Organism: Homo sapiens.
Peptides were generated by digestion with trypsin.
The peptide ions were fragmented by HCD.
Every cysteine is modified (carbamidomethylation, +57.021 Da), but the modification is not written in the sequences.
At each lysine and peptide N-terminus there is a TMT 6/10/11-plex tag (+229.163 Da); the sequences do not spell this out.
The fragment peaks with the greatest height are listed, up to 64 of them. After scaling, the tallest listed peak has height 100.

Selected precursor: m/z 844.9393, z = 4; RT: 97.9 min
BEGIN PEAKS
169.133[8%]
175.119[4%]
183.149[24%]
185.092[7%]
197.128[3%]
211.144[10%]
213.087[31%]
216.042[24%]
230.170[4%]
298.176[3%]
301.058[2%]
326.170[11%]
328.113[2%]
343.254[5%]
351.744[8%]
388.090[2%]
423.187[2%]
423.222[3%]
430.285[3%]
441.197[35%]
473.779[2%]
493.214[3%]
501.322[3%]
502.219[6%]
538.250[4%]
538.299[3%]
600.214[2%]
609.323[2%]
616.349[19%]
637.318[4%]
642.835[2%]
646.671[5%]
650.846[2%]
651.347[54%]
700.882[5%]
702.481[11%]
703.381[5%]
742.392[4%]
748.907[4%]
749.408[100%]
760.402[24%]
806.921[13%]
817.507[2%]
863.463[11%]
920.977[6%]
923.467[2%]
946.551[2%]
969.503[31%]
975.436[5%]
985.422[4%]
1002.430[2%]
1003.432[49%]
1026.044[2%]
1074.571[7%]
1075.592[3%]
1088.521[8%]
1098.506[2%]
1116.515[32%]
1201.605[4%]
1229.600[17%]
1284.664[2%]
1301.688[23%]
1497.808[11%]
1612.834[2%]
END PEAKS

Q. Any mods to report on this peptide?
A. Yes. To report: phosphorylation on Y7.

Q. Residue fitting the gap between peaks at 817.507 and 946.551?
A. The observed gap, 129.044, agrees with the residue mass of glutamate (E), 129.043.

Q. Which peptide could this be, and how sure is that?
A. LSADSGY[Phospho]IIPLPDIDPVPEEEDLGKR - 99%

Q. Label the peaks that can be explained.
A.
  175.119 y1
  702.481 y4
  351.744 y4^2+
  817.507 y5
  946.551 y6
  473.779 y6^2+
  1075.592 y7
  538.299 y7^2+
  1301.688 y9
  651.347 y9^2+
  700.882 y10^2+
  1497.808 y11
  749.408 y11^2+
  1612.834 y12
  806.921 y12^2+
  863.463 y13^2+
  920.977 y14^2+
  969.503 y15^2+
  646.671 y15^3+
  1026.044 y16^2+
  1074.571 y17^2+
  343.254 b1
  430.285 b2
  501.322 b3
  616.349 b4
  703.381 b5
  760.402 b6
  1003.432 b7
  1116.515 b8
  1229.600 b9
  1284.664 y9-17
  642.835 y9-17^2+
  742.392 b6-18
  985.422 b7-18
  1098.506 b8-18
  975.436 a7
  1088.521 a8
  1201.605 a9
  169.133 internal-PV-28
  183.149 internal-IP-28
  185.092 internal-PD-28
  197.128 internal-PV
  211.144 internal-IP
  213.087 internal-PD
  301.058 internal-GY[Phospho]
  326.170 internal-LPD
  388.090 internal-SGY[Phospho]
  423.222 internal-PLPD
  441.197 internal-PDID
  538.250 internal-PDIDP
  600.214 internal-PEEED
  637.318 internal-PDIDPV
  216.042 imm(Y(ph))
  230.170 intact tag

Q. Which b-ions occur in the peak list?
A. b1, b2, b3, b4, b5, b6, b7, b8 and b9.

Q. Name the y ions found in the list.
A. y1, y4, y5, y6, y7, y9, y10, y11, y12, y13, y14, y15, y16 and y17.

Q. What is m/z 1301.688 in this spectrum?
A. The annotation at m/z 1301.688 is y9, which stands for the last 9 residues (PEEEDLGKR), charge 1+.